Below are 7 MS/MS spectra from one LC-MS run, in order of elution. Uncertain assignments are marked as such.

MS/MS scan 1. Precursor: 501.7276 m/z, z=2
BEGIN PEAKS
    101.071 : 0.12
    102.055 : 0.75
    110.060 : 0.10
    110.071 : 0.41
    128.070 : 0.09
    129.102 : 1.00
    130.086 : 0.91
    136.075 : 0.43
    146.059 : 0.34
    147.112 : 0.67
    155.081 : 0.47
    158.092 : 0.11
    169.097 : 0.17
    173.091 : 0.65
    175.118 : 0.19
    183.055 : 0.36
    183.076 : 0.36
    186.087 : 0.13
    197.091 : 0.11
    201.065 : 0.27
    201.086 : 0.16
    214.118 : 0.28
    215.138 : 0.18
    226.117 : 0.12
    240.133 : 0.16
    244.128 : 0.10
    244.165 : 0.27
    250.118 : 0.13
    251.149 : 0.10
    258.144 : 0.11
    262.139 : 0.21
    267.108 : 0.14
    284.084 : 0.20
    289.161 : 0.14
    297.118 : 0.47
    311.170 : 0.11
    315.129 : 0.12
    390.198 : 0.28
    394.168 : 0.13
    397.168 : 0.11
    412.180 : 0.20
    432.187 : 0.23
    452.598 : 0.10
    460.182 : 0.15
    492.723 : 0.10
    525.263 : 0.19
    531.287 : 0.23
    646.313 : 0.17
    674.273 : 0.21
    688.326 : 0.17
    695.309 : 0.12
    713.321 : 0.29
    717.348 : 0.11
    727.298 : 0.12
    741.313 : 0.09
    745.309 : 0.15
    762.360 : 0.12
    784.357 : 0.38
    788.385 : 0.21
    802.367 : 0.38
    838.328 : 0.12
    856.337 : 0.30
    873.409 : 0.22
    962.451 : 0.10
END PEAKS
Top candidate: unassigned
Neutral mass: 1001.441 Da

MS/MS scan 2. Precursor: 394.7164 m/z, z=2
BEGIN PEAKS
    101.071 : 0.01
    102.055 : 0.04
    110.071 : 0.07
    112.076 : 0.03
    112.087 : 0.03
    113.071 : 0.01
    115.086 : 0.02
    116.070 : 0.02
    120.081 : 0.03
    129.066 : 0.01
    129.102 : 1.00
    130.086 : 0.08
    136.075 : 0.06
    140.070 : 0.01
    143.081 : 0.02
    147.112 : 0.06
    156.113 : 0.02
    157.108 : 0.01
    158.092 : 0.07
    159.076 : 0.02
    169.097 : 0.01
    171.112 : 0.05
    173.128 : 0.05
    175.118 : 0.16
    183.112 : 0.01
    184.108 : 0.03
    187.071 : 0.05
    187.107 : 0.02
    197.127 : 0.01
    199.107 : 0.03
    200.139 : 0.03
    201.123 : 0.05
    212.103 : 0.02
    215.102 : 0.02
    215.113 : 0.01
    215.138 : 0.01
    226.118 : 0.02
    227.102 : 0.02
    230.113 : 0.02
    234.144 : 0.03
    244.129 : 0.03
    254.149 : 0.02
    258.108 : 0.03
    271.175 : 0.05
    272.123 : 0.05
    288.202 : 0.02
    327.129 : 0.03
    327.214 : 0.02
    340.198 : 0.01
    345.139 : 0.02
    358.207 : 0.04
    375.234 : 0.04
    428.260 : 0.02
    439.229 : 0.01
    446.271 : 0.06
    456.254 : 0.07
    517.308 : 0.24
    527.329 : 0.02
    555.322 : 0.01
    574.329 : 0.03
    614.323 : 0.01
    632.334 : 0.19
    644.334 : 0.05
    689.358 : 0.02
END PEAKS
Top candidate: (cam)-VDAASLR
Confidence in the match: 75%
Could also be: something unlisted 25%
Neutral mass: 787.418 Da
Annotated peaks: 112.087 = imm(R-NH3), 115.086 = int(AA-CO), 129.102 = a1, 143.081 = int(AA), 157.108 = y1-H2O, 158.092 = y1-NH3, 159.076 = int(AS), 173.128 = int(SL-CO), 175.118 = y1, 183.112 = int(SL-H2O), 187.071 = int(DA), 201.123 = int(SL), 212.103 = int(AAS-H2O), 230.113 = int(AAS), 244.129 = a2, 258.108 = int(DAA), 271.175 = y2-NH3, 272.123 = b2, 288.202 = y2, 345.139 = int(DAAS), 358.207 = y3-NH3, 375.234 = y3, 428.260 = y4-H2O, 446.271 = y4, 517.308 = y5, 632.334 = y6

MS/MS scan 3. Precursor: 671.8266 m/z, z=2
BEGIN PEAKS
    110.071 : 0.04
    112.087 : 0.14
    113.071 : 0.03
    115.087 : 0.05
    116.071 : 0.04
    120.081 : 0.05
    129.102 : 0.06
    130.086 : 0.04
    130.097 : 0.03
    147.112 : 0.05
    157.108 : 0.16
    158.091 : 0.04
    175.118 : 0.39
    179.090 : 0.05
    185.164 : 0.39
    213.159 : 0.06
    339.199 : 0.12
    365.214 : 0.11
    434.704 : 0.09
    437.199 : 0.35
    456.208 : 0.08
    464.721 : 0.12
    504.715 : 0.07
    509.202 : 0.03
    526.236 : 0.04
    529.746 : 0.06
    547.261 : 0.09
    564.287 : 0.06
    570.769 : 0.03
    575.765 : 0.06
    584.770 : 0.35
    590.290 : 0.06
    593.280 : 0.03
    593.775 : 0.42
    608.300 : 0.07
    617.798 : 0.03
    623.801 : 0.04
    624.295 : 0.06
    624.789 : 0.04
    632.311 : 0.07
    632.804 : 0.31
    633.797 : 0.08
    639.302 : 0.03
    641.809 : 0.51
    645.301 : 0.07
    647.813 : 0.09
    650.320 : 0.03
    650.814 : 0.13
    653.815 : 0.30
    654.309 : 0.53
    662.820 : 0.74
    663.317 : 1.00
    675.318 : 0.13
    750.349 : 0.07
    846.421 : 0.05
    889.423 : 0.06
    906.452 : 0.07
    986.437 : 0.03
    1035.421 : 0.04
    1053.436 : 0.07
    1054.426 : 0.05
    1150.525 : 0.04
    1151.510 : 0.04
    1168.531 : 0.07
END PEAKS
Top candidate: VISDGRENFQR with a sodium ion in place of a proton (+21.982 Da); the site is not settled
Confidence in the match: 90%
Neutral mass: 1341.639 Da
Annotated peaks: 112.087 = imm(R-NH3), 120.081 = imm(F), 157.108 = y1-H2O, 158.091 = y1-NH3, 175.118 = y1, 185.164 = a2, 213.159 = b2, 437.199 = b4, 547.261 = y4-NH3, 564.287 = y4, 575.765 = b10-H2O 2+, 584.770 = b10 2+, 632.311 = b6-H2O, 650.320 = b6, 662.820 = prec-H2O 2+, 663.317 = prec-NH3 2+, 675.318 = y5-H2O, 889.423 = y7-NH3, 906.452 = y7, 1150.525 = b10-H2O, 1151.510 = b10-NH3, 1168.531 = b10

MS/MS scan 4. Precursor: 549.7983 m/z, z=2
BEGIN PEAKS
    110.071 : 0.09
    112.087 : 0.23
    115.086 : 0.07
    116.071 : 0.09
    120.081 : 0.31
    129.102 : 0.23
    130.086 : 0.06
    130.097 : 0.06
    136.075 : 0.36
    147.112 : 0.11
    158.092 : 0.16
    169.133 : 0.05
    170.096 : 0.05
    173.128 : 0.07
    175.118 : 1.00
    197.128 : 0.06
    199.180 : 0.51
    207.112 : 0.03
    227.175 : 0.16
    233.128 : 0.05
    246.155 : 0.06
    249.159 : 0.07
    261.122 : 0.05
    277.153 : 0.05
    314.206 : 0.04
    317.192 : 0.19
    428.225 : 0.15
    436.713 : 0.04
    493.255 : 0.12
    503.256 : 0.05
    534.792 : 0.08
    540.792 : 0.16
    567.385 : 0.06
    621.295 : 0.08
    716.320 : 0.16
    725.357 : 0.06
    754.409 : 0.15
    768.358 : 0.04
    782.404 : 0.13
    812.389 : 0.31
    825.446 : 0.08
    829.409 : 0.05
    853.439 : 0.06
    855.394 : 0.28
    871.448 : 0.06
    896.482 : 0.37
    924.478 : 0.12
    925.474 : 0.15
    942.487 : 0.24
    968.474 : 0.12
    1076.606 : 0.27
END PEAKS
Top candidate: LLSFLGEAAR with a sodium ion in place of a proton (+21.982 Da); the site is not settled
Confidence in the match: 90%
Neutral mass: 1097.582 Da
Annotated peaks: 112.087 = imm(R-NH3), 120.081 = imm(F), 158.092 = y1-NH3, 175.118 = y1, 199.180 = a2, 227.175 = b2, 246.155 = y2, 314.206 = b3, 317.192 = y3, 436.713 = y8 2+, 493.255 = y9 2+, 540.792 = prec-H2O 2+, 621.295 = y6-NH3, 754.409 = a7, 768.358 = y7-NH3, 782.404 = b7, 825.446 = a8, 853.439 = b8, 855.394 = y8-NH3, 896.482 = a9, 924.478 = b9, 968.474 = y9-NH3

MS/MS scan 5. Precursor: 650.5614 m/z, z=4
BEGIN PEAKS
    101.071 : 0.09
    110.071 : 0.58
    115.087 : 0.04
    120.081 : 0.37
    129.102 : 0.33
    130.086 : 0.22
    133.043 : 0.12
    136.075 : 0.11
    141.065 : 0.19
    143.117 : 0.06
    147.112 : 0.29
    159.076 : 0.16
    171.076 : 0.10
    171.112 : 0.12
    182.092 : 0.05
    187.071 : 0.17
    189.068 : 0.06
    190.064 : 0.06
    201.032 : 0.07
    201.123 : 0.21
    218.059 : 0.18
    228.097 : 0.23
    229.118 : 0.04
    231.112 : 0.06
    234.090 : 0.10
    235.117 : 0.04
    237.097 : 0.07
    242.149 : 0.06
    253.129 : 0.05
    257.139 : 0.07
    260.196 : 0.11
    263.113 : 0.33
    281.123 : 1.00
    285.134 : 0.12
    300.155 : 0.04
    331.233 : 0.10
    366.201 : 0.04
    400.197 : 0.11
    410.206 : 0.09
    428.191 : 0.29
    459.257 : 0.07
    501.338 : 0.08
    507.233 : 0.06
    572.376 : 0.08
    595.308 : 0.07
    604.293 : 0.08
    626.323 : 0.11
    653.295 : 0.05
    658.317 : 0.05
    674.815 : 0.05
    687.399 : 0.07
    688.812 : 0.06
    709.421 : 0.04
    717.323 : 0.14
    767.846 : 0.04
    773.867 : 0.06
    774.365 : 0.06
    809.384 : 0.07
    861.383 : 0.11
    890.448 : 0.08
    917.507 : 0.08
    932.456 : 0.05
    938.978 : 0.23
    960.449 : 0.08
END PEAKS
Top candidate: unknown
Neutral mass: 2598.216 Da

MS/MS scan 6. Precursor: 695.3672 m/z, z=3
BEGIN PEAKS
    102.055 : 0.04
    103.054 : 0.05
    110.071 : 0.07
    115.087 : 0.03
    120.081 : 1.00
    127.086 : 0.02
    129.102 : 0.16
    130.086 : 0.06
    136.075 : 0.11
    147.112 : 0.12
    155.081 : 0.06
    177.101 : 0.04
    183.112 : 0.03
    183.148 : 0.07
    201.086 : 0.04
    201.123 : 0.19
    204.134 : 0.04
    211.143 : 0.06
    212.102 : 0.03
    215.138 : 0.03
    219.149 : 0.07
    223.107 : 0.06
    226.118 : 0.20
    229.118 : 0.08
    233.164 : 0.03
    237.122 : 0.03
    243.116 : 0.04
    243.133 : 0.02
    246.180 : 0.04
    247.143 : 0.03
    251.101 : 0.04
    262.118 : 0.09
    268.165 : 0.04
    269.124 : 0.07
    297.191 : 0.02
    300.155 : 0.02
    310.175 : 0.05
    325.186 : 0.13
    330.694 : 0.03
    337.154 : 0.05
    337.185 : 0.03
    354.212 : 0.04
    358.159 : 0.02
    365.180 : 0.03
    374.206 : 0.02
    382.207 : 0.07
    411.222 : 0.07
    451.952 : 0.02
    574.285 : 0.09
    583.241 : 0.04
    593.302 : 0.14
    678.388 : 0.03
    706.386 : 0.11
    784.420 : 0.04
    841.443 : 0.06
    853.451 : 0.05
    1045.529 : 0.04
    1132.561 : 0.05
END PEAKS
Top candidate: PQVPNGIFVSGFGPLYTYK
Confidence in the match: 99%
Molecular formula: C101H146N22O26
Intensity explained: 73%
Bonds covered: 13 of 18
Protein's organism: Equus caballus
Neutral mass: 2083.080 Da
Residues the ladder does not order: P1-Q2, P4-G6, G11-F12, P14-L15
Annotated peaks: 120.081 = imm(F), 127.086 = int(GP-CO), 129.102 = y1-H2O, 130.086 = y1-NH3, 136.075 = imm(Y), 147.112 = y1, 155.081 = int(GP), 183.148 = int(PL-CO), 211.143 = int(PL), 212.102 = int(PN), 219.149 = int(FV-CO), 226.118 = b2, 247.143 = int(FV), 262.118 = int(GFG), 268.165 = int(GPL), 269.124 = int(PNG), 297.191 = a3, 310.175 = y2, 325.186 = b3, 374.206 = int(PLY), 382.207 = int(PNGI), 411.222 = y3, 574.285 = y4, 593.302 = b6, 678.388 = a7, 706.386 = b7, 784.420 = y6, 841.443 = y7, 853.451 = b8, 1045.529 = y9, 1132.561 = y10

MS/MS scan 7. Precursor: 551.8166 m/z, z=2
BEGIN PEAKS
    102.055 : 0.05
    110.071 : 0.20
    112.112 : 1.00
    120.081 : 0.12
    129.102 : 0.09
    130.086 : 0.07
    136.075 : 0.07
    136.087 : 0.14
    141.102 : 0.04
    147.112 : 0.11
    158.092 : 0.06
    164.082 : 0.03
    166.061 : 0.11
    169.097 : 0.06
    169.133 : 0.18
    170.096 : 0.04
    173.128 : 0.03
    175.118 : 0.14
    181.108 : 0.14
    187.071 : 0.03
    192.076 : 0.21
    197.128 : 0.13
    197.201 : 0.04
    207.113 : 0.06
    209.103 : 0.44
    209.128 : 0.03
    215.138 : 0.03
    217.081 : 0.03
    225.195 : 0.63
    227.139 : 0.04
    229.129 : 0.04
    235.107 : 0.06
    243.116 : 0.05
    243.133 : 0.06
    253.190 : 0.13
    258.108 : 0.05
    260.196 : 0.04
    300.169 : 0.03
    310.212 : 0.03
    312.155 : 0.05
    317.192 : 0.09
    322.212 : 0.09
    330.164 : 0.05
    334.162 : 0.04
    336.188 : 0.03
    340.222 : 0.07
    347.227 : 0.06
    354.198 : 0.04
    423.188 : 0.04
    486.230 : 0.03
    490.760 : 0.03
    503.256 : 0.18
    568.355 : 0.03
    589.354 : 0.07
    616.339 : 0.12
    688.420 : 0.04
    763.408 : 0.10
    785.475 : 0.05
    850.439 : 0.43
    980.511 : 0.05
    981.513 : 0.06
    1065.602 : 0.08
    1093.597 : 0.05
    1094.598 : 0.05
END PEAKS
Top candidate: (+26)-LLSFLGEAAR
Confidence in the match: 85%
Could also be: something unlisted 15%
Intensity explained: 52%
Bonds covered: 6 of 9
Neutral mass: 1101.619 Da
Residues the ladder does not order: L1-L2, G6-E7
Annotated peaks: 102.055 = imm(E), 112.112 = a1, 120.081 = imm(F), 158.092 = y1-NH3, 175.118 = y1, 187.071 = int(GE), 207.113 = int(SF-CO), 225.195 = a2, 229.129 = y2-NH3, 235.107 = int(SF), 253.190 = b2, 258.108 = int(GEA), 300.169 = y3-NH3, 317.192 = y3, 322.212 = b3-H2O, 340.222 = b3, 486.230 = y5-NH3, 503.256 = y5, 616.339 = y6, 763.408 = y7, 850.439 = y8

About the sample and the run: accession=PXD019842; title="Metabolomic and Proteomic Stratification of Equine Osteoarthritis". The sample was taken from Equus caballus. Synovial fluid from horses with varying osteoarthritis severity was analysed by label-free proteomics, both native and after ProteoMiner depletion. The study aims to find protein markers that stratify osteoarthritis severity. The sample: material: synovial fluid; extract: ProteoMiner depleted. Digested with trypsin. MS/MS acquired on Q Exactive.